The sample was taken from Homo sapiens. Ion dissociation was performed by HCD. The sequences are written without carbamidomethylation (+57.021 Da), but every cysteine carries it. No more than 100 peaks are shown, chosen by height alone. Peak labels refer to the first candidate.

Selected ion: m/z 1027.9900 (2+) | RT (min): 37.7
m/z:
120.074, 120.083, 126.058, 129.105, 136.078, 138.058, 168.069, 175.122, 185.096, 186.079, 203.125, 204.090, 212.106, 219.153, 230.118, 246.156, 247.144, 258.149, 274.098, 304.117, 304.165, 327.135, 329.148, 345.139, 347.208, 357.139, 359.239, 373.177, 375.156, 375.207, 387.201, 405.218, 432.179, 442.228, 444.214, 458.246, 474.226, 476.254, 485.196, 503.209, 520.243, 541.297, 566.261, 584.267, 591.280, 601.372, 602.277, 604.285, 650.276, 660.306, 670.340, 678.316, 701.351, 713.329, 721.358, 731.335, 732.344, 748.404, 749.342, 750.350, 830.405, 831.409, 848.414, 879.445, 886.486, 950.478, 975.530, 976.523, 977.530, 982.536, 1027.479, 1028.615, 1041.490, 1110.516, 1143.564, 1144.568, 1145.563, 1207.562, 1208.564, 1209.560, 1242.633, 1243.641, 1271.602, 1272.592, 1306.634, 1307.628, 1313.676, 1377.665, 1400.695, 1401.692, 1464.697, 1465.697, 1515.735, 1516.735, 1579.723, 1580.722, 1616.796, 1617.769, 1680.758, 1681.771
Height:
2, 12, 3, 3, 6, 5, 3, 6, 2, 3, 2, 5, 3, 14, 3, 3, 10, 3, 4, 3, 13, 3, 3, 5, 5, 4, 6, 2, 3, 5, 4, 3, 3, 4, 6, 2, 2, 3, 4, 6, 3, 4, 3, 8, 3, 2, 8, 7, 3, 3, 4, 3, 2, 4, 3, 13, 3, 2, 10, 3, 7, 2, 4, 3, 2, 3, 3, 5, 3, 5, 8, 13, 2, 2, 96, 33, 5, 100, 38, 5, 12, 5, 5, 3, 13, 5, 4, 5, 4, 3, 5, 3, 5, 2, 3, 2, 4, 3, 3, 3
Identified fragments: y(1) (175.122), y(2) (246.156), y(3) (359.239), y(5) (601.372), y(6) (748.404), y(7) (879.445), y(8) (950.478), y(9) (1110.516), y(10) (1207.562), y(10)++ (604.285), y(11) (1306.634), y(12) (1377.665), y(13) (1464.697), y(14) (1579.723), y(15) (1680.758), b(2) (247.144), b(3) (304.165), b(4) (375.207), b(5) (476.254), b(6) (591.280), b(7) (678.316), b(8) (749.342), b(9) (848.414), y(8)-CH4SO (886.486), y(10)-CH4SO (1143.564), y(11)-CH4SO (1242.633), y(12)-CH4SO (1313.676), y(13)-CH4SO (1400.695), y(14)-CH4SO (1515.735), b(5)-H2O (458.246), b(7)-H2O (660.306), b(8)-H2O (731.335), b(9)-H2O (830.405), a(2) (219.153), a(4) (347.208), int. GATD (345.139), immonium F (120.083), b(8)-H2O 13C (732.344), b(8) 13C (750.350), b(9)-H2O 13C (831.409), y(10)-CH4SO 13C (1144.568), y(10)-CH4SO 13C2 (1145.563), y(10) 13C (1208.564), y(10) 13C2 (1209.560), y(11)-CH4SO 13C (1243.641), y(11) 13C (1307.628), y(13)-CH4SO 13C (1401.692), y(13) 13C (1465.697), y(14)-CH4SO 13C (1516.735), y(14) 13C (1580.722), y(15) 13C (1681.771)
Putative IDs:
- FVGATDSAVPCAMM(ox)LELAR 95%
PTMs: oxidation on M14 | Calculated mass: 2053.9635 Da | Precursor mass error: +0.9 ppm | Intensity explained: 72% | Species: Homo sapiens | Observed mass: 2053.965 Da | Residues whose order the peaks leave open: F1-V2, L15-E16